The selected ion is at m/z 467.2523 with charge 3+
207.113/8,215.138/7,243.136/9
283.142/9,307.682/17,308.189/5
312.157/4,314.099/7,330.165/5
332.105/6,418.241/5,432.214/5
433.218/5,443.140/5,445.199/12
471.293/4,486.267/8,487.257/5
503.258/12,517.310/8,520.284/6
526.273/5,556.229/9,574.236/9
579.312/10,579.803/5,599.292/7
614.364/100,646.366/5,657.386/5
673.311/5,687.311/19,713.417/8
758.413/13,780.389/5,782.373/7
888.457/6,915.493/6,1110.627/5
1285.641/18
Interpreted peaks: 418.241 -> y3 +DRK; 517.310 -> y4 +V; 614.364 -> y5 +P; 307.682 -> y5²⁺; 713.417 -> y6 +V; 579.312 -> y10²⁺; 243.136 -> b2 +LE; 445.199 -> b4 +DS; 574.236 -> b5 +E; 687.311 -> b6 +L; 556.229 -> b5-H2O; 215.138 -> a2; 330.165 -> a3; 312.157 -> int PVD
Peptide: LEDSELVPVDRK
Reliability: confident
PTMs: none
Theoretical neutral mass: 1398.7355 Da
Explained intensity: 56%
Bond coverage: 7 of 11
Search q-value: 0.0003
Order not shown by the fragments: L1-E2, D3-S4, D10-K12

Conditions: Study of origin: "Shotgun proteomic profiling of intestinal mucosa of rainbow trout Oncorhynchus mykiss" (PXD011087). The origin of the sample is Oncorhynchus mykiss. Rainbow trout were bath-exposed to Yersinia ruckeri biotype 1 (CSF007-82) or biotype 2 (A7959-11), or mock-exposed to sterile broth, and the posterior intestinal mucosa was sampled to profile proteome changes. Pools of three fish form three biological replicates per group; these runs are the information-dependent acquisition runs at 3 days post exposure. Cleaved with trypsin. The mass spectrometer used for acquisition was TripleTOF 5600.